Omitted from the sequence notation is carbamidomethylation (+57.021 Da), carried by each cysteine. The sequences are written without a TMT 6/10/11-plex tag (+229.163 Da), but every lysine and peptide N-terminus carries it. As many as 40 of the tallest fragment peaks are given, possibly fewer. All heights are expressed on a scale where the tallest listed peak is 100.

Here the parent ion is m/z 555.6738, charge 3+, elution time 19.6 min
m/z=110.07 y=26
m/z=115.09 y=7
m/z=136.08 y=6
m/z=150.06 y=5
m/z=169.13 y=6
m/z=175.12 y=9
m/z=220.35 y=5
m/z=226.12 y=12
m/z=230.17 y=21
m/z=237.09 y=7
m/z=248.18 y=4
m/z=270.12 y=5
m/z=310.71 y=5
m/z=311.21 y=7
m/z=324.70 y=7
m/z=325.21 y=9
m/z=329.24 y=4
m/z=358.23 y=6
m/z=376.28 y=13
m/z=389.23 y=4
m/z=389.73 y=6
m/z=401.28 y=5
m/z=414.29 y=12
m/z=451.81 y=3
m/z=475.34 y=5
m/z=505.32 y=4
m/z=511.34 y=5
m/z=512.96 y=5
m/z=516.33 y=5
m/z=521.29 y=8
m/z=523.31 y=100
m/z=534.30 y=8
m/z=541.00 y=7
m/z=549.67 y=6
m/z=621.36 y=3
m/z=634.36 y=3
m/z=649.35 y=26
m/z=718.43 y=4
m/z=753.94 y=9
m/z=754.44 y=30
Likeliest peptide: TKLTEEEK 90%
Chemical formula: C65[13C]12H132N13[15N]3O23 | Monoisotopic mass: 1663.9965 Da | Mass error: +1.8 ppm | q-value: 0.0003 | Protein: Alpha-S2-casein (CSN1S2, P02663) | Protein's organism: Bos taurus
Fragment ions: tag ion (230.17), y1 (376.28), b3(2+) (401.28), b4(2+) (451.81), y2 (505.32), b5(2+) (516.33), precursor-H2O(3+) (549.67), y3 (634.36)

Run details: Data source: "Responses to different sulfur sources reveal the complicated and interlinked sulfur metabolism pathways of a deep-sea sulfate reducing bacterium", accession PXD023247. Material from Oceanidesulfovibrio marinus was analysed. The sample: run type: fraction series; strain: CS1; material: cells. Protease: trypsin. Instrument: Q Exactive Plus; fragmentation: HCD.